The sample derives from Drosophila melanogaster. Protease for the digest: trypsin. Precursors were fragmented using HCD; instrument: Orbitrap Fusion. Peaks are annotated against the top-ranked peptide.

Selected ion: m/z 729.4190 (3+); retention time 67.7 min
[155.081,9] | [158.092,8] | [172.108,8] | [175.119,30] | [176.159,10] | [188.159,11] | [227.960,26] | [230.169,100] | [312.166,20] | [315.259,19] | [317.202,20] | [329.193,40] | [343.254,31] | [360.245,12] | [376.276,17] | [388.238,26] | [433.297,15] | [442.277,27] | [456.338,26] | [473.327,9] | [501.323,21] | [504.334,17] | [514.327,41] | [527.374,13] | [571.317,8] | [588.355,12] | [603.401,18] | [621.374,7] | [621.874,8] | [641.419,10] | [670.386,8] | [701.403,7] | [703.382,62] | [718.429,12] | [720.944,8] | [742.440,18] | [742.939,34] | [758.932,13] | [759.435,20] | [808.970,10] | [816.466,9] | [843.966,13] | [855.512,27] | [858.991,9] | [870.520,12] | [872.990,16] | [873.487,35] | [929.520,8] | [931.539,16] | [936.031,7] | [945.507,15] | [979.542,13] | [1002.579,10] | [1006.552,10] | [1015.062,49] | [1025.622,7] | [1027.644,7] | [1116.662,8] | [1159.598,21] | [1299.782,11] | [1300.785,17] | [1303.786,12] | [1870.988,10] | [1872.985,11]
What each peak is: 155.081 [internal PG], 158.092 [y1-NH3], 175.119 [y1], 230.169 [whole tag], 312.166 [y3-NH3], 317.202 [b1], 329.193 [y3], 360.245 [a2], 388.238 [b2], 442.277 [y4], 473.327 [a3], 501.323 [b3], 514.327 [y7²⁺], 571.317 [y5], 588.355 [b4], 621.374 [y9²⁺], 621.874 [y9²⁺ 13C], 670.386 [y6], 701.403 [internal EVDK[+229.1629]], 703.382 [b5], 742.440 [y11²⁺], 758.932 [b10²⁺], 759.435 [b10²⁺ 13C], 816.466 [b6], 872.990 [b12²⁺], 945.507 [b7], 1027.644 [y7], 1159.598 [b9]
Likeliest peptide: [+229.1629]-SAISDIEVDK[+229.1629]VEIPGR, confident, 99%
Mods: a TMT 6/10/11-plex tag on the N-terminus and a TMT 6/10/11-plex tag on K10 | Chemical formula: C90[13C]8H166N22[15N]2O31 | Calculated monoisotopic mass: 2185.2360 Da | Matched intensity: 51% | Bonds covered: 13 of 15 | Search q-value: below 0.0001 | Stretches of unproven order: V8-D9, P14-G15